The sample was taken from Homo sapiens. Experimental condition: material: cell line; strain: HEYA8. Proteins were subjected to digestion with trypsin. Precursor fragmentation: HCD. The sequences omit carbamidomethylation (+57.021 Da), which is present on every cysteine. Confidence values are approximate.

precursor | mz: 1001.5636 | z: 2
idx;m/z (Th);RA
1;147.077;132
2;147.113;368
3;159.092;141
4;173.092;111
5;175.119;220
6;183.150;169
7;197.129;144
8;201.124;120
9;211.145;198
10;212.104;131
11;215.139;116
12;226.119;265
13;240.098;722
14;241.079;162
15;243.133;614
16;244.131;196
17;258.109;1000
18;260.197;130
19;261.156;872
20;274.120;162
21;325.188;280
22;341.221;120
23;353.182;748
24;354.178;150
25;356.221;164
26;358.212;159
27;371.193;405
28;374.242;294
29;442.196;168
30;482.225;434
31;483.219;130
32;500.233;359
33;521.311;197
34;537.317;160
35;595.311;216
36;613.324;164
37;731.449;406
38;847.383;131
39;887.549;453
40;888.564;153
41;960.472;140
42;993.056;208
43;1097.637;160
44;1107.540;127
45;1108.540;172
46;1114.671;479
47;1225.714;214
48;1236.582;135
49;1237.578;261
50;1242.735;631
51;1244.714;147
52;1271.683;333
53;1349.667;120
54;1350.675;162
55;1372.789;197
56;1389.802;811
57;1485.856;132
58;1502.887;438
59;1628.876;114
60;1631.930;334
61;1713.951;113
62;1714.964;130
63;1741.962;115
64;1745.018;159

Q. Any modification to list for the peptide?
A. Negative.

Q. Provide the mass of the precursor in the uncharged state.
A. Computed: 2001.113 Da. Method: (m/z − 1.00728) × 2.

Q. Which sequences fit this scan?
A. EQLELFQNIRPLFINK
Conf.: 0.99

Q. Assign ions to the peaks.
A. [(147.113, "y1"), (183.150, "internal PL-CO"), (211.145, "internal PL"), (215.139, "internal LE-CO"), (240.098, "b2-H2O"), (241.079, "b2-NH3"), (243.133, "internal LE"), (244.131, "y2-NH3"), (258.109, "b2"), (261.156, "y2"), (353.182, "b3-H2O"), (356.221, "internal LEL"), (358.212, "internal PLF"), (371.193, "b3"), (374.242, "y3"), (482.225, "b4-H2O"), (500.233, "b4"), (521.311, "y4"), (595.311, "b5-H2O"), (613.324, "b5"), (731.449, "y6"), (887.549, "y7"), (993.056, "p-NH3++"), (1114.671, "y9"), (1225.714, "y10-NH3"), (1242.735, "y10"), (1271.683, "b10"), (1372.789, "y11-NH3"), (1389.802, "y11"), (1485.856, "y12-NH3"), (1502.887, "y12"), (1628.876, "b13"), (1631.930, "y13"), (1741.962, "b14"), (1745.018, "y14")]

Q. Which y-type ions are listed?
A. y1, y2, y3, y4, y6, y7, y9, y10, y11, y12, y13 and y14.

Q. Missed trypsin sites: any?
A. Zero.